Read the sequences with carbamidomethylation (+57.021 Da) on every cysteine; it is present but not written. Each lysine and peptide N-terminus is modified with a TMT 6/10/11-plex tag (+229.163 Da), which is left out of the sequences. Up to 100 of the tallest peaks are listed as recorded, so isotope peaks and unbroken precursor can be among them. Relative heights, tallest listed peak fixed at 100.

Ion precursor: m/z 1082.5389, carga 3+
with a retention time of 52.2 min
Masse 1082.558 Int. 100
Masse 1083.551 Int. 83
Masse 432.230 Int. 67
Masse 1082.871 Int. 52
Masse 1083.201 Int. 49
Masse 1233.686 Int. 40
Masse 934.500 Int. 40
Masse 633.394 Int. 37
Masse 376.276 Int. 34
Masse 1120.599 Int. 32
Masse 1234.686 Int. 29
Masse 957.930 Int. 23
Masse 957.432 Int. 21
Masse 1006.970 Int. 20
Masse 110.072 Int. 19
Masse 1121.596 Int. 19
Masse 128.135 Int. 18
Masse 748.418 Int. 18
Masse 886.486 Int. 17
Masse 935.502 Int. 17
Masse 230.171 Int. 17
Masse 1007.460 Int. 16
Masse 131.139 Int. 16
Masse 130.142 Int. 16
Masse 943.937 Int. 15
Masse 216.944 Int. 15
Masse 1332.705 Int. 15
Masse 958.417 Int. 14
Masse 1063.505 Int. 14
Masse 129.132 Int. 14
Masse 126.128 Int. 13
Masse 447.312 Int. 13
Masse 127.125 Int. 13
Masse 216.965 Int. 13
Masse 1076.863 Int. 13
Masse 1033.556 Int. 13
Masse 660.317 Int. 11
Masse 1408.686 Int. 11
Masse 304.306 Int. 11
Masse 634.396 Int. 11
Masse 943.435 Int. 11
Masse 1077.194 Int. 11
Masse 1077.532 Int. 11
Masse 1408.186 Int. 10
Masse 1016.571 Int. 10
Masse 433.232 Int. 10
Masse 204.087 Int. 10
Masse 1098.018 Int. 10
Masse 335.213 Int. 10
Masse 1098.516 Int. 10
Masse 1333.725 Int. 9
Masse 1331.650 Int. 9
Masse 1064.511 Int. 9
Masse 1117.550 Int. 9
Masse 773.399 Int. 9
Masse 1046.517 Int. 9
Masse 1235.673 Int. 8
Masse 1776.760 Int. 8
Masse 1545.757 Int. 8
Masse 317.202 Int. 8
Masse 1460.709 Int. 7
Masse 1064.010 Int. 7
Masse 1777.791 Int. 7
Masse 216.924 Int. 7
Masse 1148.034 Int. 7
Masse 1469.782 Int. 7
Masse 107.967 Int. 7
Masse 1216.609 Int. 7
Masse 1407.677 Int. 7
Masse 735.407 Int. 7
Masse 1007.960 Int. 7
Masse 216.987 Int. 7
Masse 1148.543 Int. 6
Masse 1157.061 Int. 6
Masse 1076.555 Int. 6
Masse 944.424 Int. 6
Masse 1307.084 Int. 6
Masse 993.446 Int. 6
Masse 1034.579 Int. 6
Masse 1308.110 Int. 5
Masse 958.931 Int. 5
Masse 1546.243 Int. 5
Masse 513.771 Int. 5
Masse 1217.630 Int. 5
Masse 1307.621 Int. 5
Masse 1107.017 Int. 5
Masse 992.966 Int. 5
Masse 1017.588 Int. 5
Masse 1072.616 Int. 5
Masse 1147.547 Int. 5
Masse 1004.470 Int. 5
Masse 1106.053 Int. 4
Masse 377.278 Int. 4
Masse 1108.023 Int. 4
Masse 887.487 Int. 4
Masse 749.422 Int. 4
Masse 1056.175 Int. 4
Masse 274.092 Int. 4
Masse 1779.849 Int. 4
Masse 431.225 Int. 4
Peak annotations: y1+ +K (376.276), y2+ +A (447.312), y3+ +W (633.394), y4+ +D (748.418), y5+ +W (934.500), y6+ +V (1033.556), y7+ +S (1120.599), y8+ +L (1233.686), y10++ +HV (735.407), y23++ (1407.677), b1+ +S (317.202), b2+ +N(deam) (432.230), b5+ +GGN (660.317), b6+ +L (773.399), b7+ +L (886.486), b8+ +C (1046.517), b9+ +A (1117.550), b10+ +V (1216.609), b11+ +D (1331.650), b12+ +E (1460.709), b16++ (957.432), b17++ +V (1006.970), b18++ +L (1063.505), b19++ +S (1107.017), b19-H2O++ (1098.018), b20-H2O++ (1147.547), b20-NH3++ (1148.034), precursor-NH3+++ (1076.863), imm. H (110.072), cleaved tag (230.171), reporter ion (126.128), reporter ion (127.125), reporter ion (128.135), reporter ion (129.132), reporter ion (130.142), reporter ion (131.139), y1+ iso1 (377.278), b2+ iso1 (433.232), y3+ iso1 (634.396), y4+ iso1 (749.422), b7+ iso1 (887.487), y5+ iso1 (935.502), b16++ iso1 (957.930), b18++ iso1 (1064.010), b18++ iso2 (1064.511), precursor-NH3+++ iso1 (1077.194), precursor-NH3+++ iso2 (1077.532), b19-H2O++ iso1 (1098.516), y7+ iso1 (1121.596), b20-NH3++ iso1 (1148.543), y8+ iso1 (1234.686), y23++ iso1 (1408.186), y23++ iso2 (1408.686)
Interpretation: SN(deam)GGNLLCAVDESNDHVLSVWDWAK [95%]
Mods: deamidation on N2 | Chemical formula: C136[13C]8H219N35[15N]2O46S | Monoisotopic mass: 3244.5865 Da | Precursor error: +2.6 ppm | Matched intensity: 57% | Bond coverage: 20 of 24 | Organism: Rattus norvegicus | Observed mass: 3244.595 Da | Order taken from the database: G3-N5, S13-D15

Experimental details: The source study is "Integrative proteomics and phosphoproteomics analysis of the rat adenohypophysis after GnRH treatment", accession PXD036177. This one is from Rattus norvegicus. Adenohypophysis lysed in 8 M urea, reduced, alkylated, trypsin digested, TMT labelled, high-pH reverse-phase fractionated, IMAC phosphopeptide enrichment; EASY-nLC 1200 nanoLC coupled to Q Exactive HF-X, DDA, MaxQuant. Conditions of this sample: material: adenohypophysis; multiplexed conditions: negative control and GnRH (gonadorelin) treated. Proteolytic enzyme: trypsin. Peptides were fragmented with HCD.